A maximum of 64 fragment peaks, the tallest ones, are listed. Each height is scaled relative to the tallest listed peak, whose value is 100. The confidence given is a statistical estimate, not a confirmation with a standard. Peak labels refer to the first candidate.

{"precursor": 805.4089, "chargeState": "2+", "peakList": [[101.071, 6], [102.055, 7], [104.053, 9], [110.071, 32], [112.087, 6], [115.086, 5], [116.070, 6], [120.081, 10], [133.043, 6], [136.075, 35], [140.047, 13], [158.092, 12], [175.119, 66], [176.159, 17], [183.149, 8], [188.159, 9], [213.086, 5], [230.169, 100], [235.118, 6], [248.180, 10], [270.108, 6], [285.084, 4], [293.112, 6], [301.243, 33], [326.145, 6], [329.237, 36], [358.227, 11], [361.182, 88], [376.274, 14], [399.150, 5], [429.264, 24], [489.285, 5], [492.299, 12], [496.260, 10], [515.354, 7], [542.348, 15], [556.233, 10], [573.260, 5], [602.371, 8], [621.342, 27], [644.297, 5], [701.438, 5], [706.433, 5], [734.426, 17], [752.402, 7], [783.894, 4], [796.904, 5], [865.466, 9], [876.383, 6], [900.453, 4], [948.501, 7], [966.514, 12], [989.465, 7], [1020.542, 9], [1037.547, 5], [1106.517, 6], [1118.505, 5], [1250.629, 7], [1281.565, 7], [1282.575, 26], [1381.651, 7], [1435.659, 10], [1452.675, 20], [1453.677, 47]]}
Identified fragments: y1 +R at 175.119 | y3 +GE at 361.182 | y5 +PD at 573.260 | y6 +A at 644.297 | y8 +MT at 876.383 | y9 +L at 989.465 | y10 +E at 1118.505 | y11 +Y at 1281.565 | b1 +[TMT6plex]-V at 329.237 | b2 +Y at 492.299 | b3 +E at 621.342 | b4 +L at 734.426 | b5 +M at 865.466 | b6 +T at 966.514 | b7 +A at 1037.547 | y1-NH3 at 158.092 | y5-NH3 at 556.233 | b6-H2O at 948.501 | a1 at 301.243 | a4 at 706.433 | internal-PD at 213.086 | internal-PDG at 270.108 | internal-YE at 293.112 | internal-PDGE at 399.150 | immonium E at 102.055 | immonium M at 104.053 | immonium R-NH3 at 112.087 | immonium Y at 136.075 | intact tag at 230.169
Candidate sequences: {"[TMT6plex]-VYELMTAPDGER": "99%"}
Calculated monoisotopic mass: 1608.8020 Da | Mass error: +0.7 ppm | Order not fixed by the main ion series: P8-D9, G10-E11

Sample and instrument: The sample comes from Nematostella vectensis. Recorded for this sample: material: decellularized mesoglea (extracellular matrix). Cleaved with trypsin. Note that the instrument was Q Exactive.